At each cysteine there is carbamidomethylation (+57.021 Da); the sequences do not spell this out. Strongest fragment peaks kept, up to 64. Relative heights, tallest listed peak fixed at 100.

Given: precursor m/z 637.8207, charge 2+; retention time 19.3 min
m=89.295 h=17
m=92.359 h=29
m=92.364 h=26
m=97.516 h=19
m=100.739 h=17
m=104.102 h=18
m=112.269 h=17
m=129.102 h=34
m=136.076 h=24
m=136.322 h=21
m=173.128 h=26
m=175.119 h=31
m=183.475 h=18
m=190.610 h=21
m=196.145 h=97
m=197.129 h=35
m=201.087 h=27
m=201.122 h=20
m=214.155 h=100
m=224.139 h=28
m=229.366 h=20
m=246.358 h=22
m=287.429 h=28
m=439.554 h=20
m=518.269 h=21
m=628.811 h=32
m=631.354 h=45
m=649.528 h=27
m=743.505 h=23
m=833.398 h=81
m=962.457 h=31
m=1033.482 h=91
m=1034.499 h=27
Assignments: y1 175.119; y4 518.269; y5 631.354; y8 962.457; y9 1033.482; b2-H2O 224.139; a2 214.155; parent-H2O++ 628.811; int LS-CO 173.128; int AE 201.087; int LS 201.122
Likeliest peptide: QIAESDLSQQR
Conf.: 0.99
Could also be: none close
Theoretical neutral mass: 1273.6262 Da
Precursor error: +0.5 ppm
Bonds covered: 5 of 10
From protein: Plectin isoform X1 (plecb, A0ABM3DNY3)
Species: Salmo salar
Neutral mass: 1273.627 Da
Order taken from the database: Q1-I2, E4-D6, S8-Q10

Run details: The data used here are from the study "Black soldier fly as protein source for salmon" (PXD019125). The sample comes from Salmo salar. The digest was prepared with trypsin. How were the spectra acquired? On Q Exactive, using HCD.